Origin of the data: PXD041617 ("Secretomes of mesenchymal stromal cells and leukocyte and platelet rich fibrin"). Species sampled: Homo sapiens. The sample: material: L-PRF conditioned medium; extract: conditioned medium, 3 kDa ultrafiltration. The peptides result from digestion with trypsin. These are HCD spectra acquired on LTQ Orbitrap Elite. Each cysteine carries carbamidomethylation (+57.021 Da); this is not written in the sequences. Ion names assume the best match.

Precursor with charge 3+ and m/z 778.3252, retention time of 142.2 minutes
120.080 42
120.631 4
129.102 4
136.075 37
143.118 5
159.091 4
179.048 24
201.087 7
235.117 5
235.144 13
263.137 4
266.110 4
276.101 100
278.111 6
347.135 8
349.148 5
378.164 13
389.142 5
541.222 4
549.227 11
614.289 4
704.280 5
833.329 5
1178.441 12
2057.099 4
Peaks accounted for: 179.048 (y1 +C), 276.101 (y2 +P), 347.135 (y3 +A), 263.137 (b2 +VY), 378.164 (b3 +D), 541.222 (b4 +Y), 704.280 (b5 +Y), 833.329 (b6 +E), 1178.441 (b9 +TDE), 235.144 (a2), 201.087 (internal AE), 278.111 (internal YN), 349.148 (internal YNA), 120.080 (imm(F)), 136.075 (imm(Y))
Best hit: VYDYYETDEFAIAEYNAPC (secure, 99%)
Modifications: only the fixed ones
Formula: C106H141N21O37S
Organism: Homo sapiens
Cleavage: one end was not made by the enzyme